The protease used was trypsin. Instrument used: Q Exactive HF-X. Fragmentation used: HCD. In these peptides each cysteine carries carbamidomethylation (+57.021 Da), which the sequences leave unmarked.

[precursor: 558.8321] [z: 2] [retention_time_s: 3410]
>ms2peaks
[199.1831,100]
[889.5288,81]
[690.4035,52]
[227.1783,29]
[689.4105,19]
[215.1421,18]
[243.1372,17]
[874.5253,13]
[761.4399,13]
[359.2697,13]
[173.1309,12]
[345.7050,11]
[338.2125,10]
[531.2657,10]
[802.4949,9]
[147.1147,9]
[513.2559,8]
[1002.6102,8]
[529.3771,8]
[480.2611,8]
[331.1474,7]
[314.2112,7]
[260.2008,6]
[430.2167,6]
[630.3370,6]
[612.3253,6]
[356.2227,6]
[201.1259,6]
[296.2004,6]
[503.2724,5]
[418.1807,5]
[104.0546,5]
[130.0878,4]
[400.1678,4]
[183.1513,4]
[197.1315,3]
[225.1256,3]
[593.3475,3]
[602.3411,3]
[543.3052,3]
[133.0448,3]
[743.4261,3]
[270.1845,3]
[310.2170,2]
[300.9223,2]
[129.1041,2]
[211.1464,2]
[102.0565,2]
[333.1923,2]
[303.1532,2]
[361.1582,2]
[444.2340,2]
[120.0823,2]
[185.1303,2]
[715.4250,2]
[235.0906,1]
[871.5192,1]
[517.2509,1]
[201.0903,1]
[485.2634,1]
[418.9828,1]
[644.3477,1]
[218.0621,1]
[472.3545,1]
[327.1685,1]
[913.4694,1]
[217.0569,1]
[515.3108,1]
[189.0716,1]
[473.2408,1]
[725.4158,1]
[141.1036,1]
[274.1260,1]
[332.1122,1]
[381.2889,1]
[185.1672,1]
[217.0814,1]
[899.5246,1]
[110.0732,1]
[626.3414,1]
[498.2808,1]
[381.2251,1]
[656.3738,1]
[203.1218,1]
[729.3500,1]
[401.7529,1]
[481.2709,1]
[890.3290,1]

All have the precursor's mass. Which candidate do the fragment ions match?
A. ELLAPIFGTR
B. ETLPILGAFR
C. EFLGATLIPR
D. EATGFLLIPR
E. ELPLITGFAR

Answer: A
The b and y ions that match come to 10 for A, 0 for B, 0 for C, 1 for D and 2 for E.

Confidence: confident
Marked peaks:
y6: 690.40
a2: 215.14
b2: 243.14
y8: 874.53
y7: 761.44
y6++: 345.71
b3-H2O: 338.21
y4: 480.26
b3: 356.22
b2-H2O: 225.13
y5: 593.35
y7-H2O: 743.43
a1: 102.06
y3: 333.19
F immonium: 120.08
y7++: 381.23
Likely also present: IISLCGIVIK, 2+, precursor 558.36. Ions: y1 147.11, b2 227.18, y2 260.20, b3 314.21, y3 359.27, y4 472.35, y5 529.38, b6 644.35, y6 689.41, y7 802.49, y8 889.53, y9 1002.61